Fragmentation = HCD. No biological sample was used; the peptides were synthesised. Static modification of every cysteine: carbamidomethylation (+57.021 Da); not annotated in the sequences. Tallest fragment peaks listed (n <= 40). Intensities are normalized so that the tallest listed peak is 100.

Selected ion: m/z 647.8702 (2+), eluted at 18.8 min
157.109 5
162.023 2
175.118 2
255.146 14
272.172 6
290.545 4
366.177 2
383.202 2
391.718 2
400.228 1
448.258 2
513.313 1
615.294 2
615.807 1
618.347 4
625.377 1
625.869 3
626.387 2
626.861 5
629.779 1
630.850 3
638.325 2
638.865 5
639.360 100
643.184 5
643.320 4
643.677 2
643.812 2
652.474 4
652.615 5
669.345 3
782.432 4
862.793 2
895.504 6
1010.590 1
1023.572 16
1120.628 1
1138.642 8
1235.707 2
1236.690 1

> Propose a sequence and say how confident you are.
RQQQQLLQPR (very high)

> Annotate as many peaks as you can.
639.360 (precursor-NH3++); 1023.572 (b8+); 255.146 (y2-NH3+); 1138.642 (y9+); 895.504 (b7+); 272.172 (y2+); 157.109 (y1-H2O+); 638.865 (precursor-H2O++); 782.432 (b6+); 669.345 (b5+); 391.718 (b6++); 448.258 (b7++); 175.118 (y1+); 383.202 (y3-NH3+); 626.387 (y5+); 1120.628 (b9+); 513.313 (y4+); 1010.590 (y8+); 400.228 (y3+)

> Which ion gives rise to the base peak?
At m/z 639.360 the ion is precursor-NH3++, which denotes the whole peptide after loss of ammonia.